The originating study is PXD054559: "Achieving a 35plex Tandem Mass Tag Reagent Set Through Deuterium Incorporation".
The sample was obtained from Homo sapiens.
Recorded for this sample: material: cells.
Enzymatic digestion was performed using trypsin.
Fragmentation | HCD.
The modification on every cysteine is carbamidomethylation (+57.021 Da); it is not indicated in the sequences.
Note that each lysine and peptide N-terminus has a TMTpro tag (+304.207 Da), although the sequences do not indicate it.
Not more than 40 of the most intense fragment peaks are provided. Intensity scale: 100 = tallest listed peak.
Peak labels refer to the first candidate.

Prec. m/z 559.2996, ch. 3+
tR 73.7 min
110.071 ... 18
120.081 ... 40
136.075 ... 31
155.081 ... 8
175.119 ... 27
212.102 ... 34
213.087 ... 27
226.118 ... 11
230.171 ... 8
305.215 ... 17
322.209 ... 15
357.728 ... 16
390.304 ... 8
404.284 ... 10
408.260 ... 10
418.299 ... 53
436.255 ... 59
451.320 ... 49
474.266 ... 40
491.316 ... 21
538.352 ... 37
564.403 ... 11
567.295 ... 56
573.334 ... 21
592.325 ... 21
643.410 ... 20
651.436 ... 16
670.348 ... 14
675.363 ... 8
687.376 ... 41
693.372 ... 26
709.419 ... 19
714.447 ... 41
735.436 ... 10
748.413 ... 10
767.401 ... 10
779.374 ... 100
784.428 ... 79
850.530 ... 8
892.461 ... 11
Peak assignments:
m/z 175.119: y1 +R
m/z 474.266: y4 +GLE
m/z 573.334: y5 +V
m/z 687.376: y6 +N
m/z 784.428: y7 +P
m/z 436.255: b1 +M
m/z 567.295: b2 +M
m/z 779.374: b4 +PD
m/z 892.461: b5 +L
m/z 670.348: y6-NH3
m/z 767.401: y7-NH3
m/z 408.260: a1
m/z 212.102: internal PN
m/z 213.087: internal PD
m/z 305.215: cleaved tag
Best candidate: MMPDLPNVGLER (prob. 0.99)
Modifications: only the fixed ones
Elemental formula: C66[13C]7H123N17[15N]2O21S2
Mass error: +0.7 ppm
Intensity explained: 52%
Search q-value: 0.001
From protein: Elongator complex protein 3 (ELP3, Q9H9T3)
Location: 285-296
Species: Homo sapiens
Order taken from the database: P3-D4, G9-E11